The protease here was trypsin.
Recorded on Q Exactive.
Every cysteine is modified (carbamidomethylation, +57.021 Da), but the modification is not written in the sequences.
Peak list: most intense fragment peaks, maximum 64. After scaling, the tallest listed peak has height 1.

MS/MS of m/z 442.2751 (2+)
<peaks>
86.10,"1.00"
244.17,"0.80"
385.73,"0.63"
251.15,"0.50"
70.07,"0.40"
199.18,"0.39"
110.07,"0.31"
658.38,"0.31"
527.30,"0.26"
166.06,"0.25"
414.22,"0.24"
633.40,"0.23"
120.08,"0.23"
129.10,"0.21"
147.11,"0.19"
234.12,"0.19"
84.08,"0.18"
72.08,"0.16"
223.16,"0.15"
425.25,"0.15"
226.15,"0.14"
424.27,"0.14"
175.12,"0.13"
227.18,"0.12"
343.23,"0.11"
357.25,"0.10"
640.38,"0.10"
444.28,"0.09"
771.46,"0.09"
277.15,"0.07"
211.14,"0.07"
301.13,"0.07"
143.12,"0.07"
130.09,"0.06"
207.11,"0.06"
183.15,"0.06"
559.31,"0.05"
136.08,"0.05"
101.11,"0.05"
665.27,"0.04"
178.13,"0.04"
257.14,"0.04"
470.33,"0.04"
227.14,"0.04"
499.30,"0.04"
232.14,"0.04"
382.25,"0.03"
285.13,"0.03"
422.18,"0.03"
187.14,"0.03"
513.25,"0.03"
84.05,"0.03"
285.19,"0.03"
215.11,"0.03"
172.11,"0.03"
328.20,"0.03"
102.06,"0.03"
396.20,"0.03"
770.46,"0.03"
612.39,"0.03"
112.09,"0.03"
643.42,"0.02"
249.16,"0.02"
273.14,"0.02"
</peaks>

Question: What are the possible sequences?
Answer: LHYLLPK [0.99]

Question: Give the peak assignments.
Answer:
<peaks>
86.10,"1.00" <immonium L/I>
244.17,"0.80" <y2>
385.73,"0.63" <y6 2+>
251.15,"0.50" <b2>
70.07,"0.40" <immonium P>
199.18,"0.39" <int(LL-CO)>
110.07,"0.31" <immonium H>
658.38,"0.31" <n/a>
527.30,"0.26" <b4>
166.06,"0.25" <n/a>
414.22,"0.24" <b3>
633.40,"0.23" <y5>
120.08,"0.23" <n/a>
129.10,"0.21" <y1-H2O>
147.11,"0.19" <y1>
234.12,"0.19" <n/a>
84.08,"0.18" <immonium K-NH3>
72.08,"0.16" <n/a>
223.16,"0.15" <a2>
425.25,"0.15" <n/a>
226.15,"0.14" <y2-H2O>
424.27,"0.14" <n/a>
175.12,"0.13" <n/a>
227.18,"0.12" <int(LL)>
343.23,"0.11" <n/a>
357.25,"0.10" <y3>
640.38,"0.10" <b5>
444.28,"0.09" <n/a>
771.46,"0.09" <n/a>
277.15,"0.07" <int(YL)>
211.14,"0.07" <int(LP)>
301.13,"0.07" <int(HY)>
143.12,"0.07" <n/a>
130.09,"0.06" <y1-NH3>
207.11,"0.06" <n/a>
183.15,"0.06" <int(LP-CO)>
559.31,"0.05" <n/a>
136.08,"0.05" <immonium Y>
101.11,"0.05" <immonium K>
665.27,"0.04" <n/a>
178.13,"0.04" <n/a>
257.14,"0.04" <n/a>
470.33,"0.04" <y4>
227.14,"0.04" <y2-NH3>
499.30,"0.04" <a4>
232.14,"0.04" <n/a>
382.25,"0.03" <n/a>
285.13,"0.03" <n/a>
422.18,"0.03" <n/a>
187.14,"0.03" <n/a>
513.25,"0.03" <n/a>
84.05,"0.03" <n/a>
285.19,"0.03" <n/a>
215.11,"0.03" <n/a>
172.11,"0.03" <n/a>
328.20,"0.03" <n/a>
102.06,"0.03" <n/a>
396.20,"0.03" <b3-H2O>
770.46,"0.03" <y6>
612.39,"0.03" <a5>
112.09,"0.03" <n/a>
643.42,"0.02" <n/a>
249.16,"0.02" <int(YL-CO)>
273.14,"0.02" <int(HY-CO)>
</peaks>

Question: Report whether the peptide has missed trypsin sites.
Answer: No site was missed.

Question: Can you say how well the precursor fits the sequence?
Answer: Using the theoretical m/z of 442.2736, one obtains an error of +3.3 ppm.

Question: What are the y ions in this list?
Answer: y1, y2, y3, y4, y5 and y6.